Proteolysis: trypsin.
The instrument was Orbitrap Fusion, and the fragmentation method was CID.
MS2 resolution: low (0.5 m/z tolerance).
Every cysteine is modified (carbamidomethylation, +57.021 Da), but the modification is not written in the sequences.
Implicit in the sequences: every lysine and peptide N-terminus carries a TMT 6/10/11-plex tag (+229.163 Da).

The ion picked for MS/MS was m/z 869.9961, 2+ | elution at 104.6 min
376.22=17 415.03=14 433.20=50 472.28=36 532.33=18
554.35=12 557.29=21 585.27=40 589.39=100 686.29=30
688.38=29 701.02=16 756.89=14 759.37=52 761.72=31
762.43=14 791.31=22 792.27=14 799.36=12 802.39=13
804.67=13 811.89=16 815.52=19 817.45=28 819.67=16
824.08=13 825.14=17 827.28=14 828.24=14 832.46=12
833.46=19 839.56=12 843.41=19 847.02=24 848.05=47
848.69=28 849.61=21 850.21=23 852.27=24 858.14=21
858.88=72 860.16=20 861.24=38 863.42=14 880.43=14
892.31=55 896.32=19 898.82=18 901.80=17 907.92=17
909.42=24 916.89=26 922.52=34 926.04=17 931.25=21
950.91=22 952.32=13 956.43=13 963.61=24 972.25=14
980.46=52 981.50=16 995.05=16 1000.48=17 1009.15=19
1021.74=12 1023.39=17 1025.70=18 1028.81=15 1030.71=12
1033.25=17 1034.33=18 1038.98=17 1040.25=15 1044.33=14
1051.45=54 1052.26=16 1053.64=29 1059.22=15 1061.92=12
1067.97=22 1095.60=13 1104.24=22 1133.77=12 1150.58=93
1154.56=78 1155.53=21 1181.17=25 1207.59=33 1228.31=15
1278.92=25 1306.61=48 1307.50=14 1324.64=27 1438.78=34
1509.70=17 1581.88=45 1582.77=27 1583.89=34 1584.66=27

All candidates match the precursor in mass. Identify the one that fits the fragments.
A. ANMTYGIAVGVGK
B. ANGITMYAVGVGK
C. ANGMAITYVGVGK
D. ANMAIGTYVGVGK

Answer: B
Match counts for b and y ions: 14 for A, 21 for B, 14 for C and 14 for D.

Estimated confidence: 99%
Annotation: y4 589.39 | b9 1150.58 | y9 1154.56 | b8 1051.45 | y6 759.37 | b7 980.46 | y2 433.20 | b11 1306.61 | b4 585.27 | parent-H2O 2+ 861.24 | b3 472.28 | y12 1438.78 | y7 922.52 | b10 1207.59 | b5 686.29 | y5 688.38 | y8 1053.64 | b6 817.45 | y11 1324.64 | a4 557.29 | y9 13C 1155.53 | y3 532.33 | y1 376.22 | b8 13C 1052.26 | b7 13C 981.50 | b11 13C 1307.50 | b6-H2O 799.36